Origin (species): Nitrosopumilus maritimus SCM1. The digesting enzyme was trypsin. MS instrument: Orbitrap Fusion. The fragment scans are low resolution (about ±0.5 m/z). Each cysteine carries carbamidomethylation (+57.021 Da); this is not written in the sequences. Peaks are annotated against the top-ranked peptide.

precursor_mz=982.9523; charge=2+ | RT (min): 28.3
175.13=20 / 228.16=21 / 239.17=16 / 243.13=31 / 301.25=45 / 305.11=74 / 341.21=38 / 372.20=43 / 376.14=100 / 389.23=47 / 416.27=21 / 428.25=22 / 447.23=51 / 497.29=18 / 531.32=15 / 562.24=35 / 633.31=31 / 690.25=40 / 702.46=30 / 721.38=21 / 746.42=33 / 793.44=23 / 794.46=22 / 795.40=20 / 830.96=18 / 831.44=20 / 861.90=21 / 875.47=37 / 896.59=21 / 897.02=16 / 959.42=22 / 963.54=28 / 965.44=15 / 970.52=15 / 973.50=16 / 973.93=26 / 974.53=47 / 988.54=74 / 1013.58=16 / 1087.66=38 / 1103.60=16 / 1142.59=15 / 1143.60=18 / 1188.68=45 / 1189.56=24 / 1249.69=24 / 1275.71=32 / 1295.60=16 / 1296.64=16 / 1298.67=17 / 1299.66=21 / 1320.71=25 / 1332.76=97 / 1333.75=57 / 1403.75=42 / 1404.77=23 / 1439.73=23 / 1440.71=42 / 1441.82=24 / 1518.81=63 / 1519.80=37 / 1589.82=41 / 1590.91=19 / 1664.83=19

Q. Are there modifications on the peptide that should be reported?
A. Yes. Modification(s): acetylation on the N-terminus.

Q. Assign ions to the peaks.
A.
301.25 → y3
416.27 → y4
531.32 → y5
746.42 → y7
875.47 → y8
988.54 → y9
1087.66 → y10
1188.68 → y11
1275.71 → y12
1332.76 → y13
1403.75 → y14
702.46 → y14^2+
1518.81 → y15
1589.82 → y16
830.96 → y17^2+
896.59 → y18^2+
305.11 → b2
376.14 → b3
447.23 → b4
562.24 → b5
633.31 → b6
690.25 → b7
1664.83 → b16
970.52 → y9-18
959.42 → b10-18
973.93 → precursor-18^2+
1189.56 → y11 isotope
1333.75 → y13 isotope
1404.77 → y14 isotope
1519.80 → y15 isotope
1590.91 → y16 isotope

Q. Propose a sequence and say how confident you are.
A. (ac)-MMAADAGSTVLESKDDGPK
Confidence: 99%

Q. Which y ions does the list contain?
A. y3, y4, y5, y7, y8, y9, y10, y11, y12, y13, y14, y15, y16, y17 and y18.

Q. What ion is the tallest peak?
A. Identity of m/z 376.14: b3 - the first 3 residues (MMA), charge 1+.

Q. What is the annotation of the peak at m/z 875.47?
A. The peak at m/z 875.47 belongs to y8, i.e. the last 8 residues (ESKDDGPK), charge 1+.

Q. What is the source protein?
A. Thioredoxin reductase (Nmar_0672, A9A479), residues 1 to 19.